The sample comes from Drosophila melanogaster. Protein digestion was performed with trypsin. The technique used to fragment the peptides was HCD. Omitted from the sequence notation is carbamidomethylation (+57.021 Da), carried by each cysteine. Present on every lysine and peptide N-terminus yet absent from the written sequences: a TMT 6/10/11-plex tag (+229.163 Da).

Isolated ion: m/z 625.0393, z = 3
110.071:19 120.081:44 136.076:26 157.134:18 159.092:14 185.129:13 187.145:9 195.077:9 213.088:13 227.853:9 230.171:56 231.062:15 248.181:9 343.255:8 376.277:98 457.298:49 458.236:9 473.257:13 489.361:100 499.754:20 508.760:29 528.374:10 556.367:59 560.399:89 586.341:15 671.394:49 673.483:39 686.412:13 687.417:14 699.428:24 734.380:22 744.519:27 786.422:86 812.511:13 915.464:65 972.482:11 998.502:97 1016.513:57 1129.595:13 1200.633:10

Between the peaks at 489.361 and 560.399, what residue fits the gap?
The gap equals 71.038 and corresponds to alanine (A), which has a residue mass of 71.037.

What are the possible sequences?
GGLVDDETLALALK (confident, 99%)

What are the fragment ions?
y1 376.277
y2 489.361
y3 560.399
y4 673.483
y5 744.519
b3 457.298
b4 556.367
b5 671.394
b6 786.422
b7 915.464
b8 1016.513
b9 1129.595
b10 1200.633
b8-H2O 998.502
a4 528.374
int(LA-CO) 157.134
int(LA) 185.129
int(DD) 231.062
cleaved tag 230.171

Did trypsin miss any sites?
None were missed.

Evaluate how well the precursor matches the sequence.
That is an error of -0.7 ppm, since the calculated m/z is 625.0397.